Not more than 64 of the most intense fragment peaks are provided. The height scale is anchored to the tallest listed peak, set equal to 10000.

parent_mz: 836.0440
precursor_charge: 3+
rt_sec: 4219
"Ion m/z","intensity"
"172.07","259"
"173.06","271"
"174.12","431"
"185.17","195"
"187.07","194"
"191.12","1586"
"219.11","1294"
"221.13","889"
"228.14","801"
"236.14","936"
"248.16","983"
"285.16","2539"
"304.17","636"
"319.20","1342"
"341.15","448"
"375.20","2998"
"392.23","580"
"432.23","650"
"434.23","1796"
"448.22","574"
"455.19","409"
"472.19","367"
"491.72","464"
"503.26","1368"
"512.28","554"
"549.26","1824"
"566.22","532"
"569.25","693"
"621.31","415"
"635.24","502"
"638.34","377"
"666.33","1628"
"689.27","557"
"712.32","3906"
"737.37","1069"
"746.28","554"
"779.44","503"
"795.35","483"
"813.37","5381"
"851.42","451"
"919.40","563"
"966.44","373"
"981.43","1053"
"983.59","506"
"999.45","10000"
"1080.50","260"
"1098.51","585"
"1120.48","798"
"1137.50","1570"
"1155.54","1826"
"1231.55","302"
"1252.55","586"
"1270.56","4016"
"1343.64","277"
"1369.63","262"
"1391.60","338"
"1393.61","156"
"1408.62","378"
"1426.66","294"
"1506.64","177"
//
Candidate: AFK[Formyl]QYANDNGVDGVWTYDDATK
Certainty: highly likely
Mods: formylation on K3
Formula: C111H156N28O39
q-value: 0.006
Protein's organism: Streptococcus sp.
Precursor neutral mass: 2505.110 Da
Order taken from the database: A1-F2, N7-D8, T21-K22
Fragment matches:
int. NG: 172.07
int. DG: 173.06
int. DA: 187.07
a2: 191.12
b2: 219.11
y2: 248.16
int. K[Formyl]Q: 285.16
int. FK[Formyl]: 304.17
y3: 319.20
b3: 375.20
int. FK[Formyl]Q: 432.23
y4: 434.23
int. K[Formyl]QY: 448.22
y8-NH3 2+: 491.72
b4: 503.26
y5: 549.26
b10 2+: 569.25
a5: 638.34
b5: 666.33
y6: 712.32
b6: 737.37
y7-H2O: 795.35
y7: 813.37
b8: 966.44
y8-H2O: 981.43
y8: 999.45
y9-H2O: 1080.50
y9: 1098.51
b10-NH3: 1120.48
b10: 1137.50
y10: 1155.54
y11-H2O: 1252.55
y11: 1270.56
y12: 1369.63
b13-NH3: 1391.60
b13: 1408.62
y13: 1426.66

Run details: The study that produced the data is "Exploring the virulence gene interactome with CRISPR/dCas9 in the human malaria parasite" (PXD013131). Taxon: Plasmodium falciparum 3D7. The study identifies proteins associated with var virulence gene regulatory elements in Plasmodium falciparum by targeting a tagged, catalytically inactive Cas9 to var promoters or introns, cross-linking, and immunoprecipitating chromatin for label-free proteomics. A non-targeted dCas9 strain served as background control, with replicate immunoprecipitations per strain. Sample details: strain: 3D7. The proteins underwent trypsin digestion. How were the spectra acquired? On Q Exactive HF-X, using HCD.